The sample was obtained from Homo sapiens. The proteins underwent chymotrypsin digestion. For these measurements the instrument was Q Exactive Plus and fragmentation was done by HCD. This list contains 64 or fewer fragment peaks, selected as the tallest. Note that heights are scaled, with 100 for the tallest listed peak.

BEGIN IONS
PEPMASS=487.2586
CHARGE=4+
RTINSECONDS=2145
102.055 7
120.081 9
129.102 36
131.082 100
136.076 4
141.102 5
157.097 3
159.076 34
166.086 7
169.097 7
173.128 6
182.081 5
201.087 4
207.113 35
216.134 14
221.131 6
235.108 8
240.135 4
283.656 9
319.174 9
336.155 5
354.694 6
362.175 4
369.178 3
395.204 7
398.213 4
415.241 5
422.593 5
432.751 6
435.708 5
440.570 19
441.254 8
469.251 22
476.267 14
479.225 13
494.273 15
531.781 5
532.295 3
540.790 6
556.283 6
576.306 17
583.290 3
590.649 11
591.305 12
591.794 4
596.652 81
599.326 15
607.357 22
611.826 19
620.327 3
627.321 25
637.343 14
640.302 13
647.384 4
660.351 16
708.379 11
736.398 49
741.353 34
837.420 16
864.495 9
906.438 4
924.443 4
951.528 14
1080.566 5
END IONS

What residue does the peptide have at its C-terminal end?
Tyrosine, i.e. Y.

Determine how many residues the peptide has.
Residues: 19.

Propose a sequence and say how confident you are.
SAPRSGAPAAESKEIVRGY - 0.99

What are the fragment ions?
imm E: 102.06
a2: 131.08
imm Y: 136.08
internal AP-CO: 141.10
b2: 159.08
internal AP: 169.10
y1: 182.08
internal AE: 201.09
internal SK: 216.13
internal APA: 240.14
internal PAAE: 369.18
y3: 395.20
b9++: 398.21
y7++: 432.75
y12+++: 440.57
internal PRSGA: 469.25
y8++: 476.27
y4: 494.27
y9-H2O++: 531.78
y9++: 540.79
b6: 556.28
y10++: 576.31
y17+++: 596.65
a7: 599.33
y5: 607.36
y11++: 611.83
y18+++: 620.33
b7: 627.32
y12++: 660.35
y6: 736.40
y7: 864.50
y8: 951.53
y9: 1080.57

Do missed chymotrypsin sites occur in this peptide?
Count: 0.

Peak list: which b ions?
b2, b6, b7 and b9.

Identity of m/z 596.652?
The peak at m/z 596.652 is assigned to y17+++, which represents the last 17 residues (PRSGAPAAESKEIVRGY), charge 3+.

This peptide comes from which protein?
14 kDa phosphohistidine phosphatase (PHPT1, Q9NRX4), residues 29 to 47.